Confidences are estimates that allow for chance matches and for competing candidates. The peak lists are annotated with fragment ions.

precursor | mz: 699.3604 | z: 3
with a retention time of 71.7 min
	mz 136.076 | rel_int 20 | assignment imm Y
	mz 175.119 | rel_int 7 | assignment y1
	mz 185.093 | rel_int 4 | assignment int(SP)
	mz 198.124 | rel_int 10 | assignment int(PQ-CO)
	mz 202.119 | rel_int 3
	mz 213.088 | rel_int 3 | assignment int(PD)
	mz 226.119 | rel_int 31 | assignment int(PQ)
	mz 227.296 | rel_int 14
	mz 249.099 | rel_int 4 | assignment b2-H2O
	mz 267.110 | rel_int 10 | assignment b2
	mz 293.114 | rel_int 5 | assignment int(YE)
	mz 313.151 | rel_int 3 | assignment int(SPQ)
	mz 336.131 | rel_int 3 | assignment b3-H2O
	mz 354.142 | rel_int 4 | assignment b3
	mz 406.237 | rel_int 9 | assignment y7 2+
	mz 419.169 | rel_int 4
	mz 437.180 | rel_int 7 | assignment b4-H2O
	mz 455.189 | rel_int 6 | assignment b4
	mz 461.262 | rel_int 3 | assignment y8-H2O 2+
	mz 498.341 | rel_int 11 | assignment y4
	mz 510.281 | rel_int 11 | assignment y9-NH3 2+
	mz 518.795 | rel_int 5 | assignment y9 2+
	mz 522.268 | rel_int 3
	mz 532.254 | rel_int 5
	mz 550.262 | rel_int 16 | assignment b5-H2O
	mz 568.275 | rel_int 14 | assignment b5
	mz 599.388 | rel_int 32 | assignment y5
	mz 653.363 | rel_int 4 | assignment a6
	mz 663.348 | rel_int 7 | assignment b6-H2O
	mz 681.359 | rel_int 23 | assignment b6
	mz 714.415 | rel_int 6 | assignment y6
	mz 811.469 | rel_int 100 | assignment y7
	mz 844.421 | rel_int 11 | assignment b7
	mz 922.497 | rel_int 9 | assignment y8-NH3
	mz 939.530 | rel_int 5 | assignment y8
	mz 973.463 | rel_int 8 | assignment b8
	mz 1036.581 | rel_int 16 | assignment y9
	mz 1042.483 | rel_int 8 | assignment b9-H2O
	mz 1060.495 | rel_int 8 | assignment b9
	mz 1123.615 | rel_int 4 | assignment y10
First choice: EHSTIIYESPQPDTPLLR (prob. 99%)
Modifications: none
Monoisotopic mass: 2095.0586 Da
Mass error: +0.4 ppm
Share of listed intensity explained: 94%
Bonds covered: 14 of 17
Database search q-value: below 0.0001
Observed mass: 2095.059 Da

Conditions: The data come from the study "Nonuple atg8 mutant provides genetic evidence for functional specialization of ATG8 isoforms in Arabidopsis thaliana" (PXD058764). Sampled organism(s): Arabidopsis thaliana. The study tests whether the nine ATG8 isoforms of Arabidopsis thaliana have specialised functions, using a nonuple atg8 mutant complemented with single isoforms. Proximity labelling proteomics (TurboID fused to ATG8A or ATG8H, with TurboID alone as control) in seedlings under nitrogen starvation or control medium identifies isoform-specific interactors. Protease used: trypsin. Which instrument and fragmentation? Orbitrap Exploris 480 and HCD.